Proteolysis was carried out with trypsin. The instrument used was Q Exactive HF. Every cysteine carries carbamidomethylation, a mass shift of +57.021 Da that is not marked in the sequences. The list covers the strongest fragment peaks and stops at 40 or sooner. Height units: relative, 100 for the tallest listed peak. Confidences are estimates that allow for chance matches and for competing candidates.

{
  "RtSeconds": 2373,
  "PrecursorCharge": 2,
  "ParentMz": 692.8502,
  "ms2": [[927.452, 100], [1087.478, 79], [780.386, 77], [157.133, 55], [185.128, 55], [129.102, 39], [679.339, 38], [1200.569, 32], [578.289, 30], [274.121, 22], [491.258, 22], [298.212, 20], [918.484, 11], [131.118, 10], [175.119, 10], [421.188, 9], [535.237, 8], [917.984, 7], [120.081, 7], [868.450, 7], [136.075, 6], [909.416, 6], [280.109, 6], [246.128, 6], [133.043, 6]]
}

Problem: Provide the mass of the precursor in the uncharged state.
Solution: 1383.686 Da, i.e. (m/z − 1.00728) × 2.

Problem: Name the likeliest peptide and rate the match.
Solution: AIICFTTSGSTAR
Probability correct: 0.99

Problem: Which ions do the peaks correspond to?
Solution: Imm-F = 120.08, Imm-C(cam) = 133.04, a2+ = 157.13, y1+ = 175.12, b2+ = 185.13, internal IC-CO = 246.13, internal IC = 274.12, b3+ = 298.21, internal ICF = 421.19, y5+ = 491.26, y10-H2O++ = 535.24, y6+ = 578.29, y7+ = 679.34, y8+ = 780.39, y9+ = 927.45, y10+ = 1087.48, y11+ = 1200.57

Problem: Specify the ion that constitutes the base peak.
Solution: Ion y9+ is the peak at m/z 927.452: the last 9 residues (FTTSGSTAR), charge 1+.

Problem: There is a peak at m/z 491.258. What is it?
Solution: m/z 491.258 is due to y5+, that is, the last 5 residues (GSTAR), charge 1+.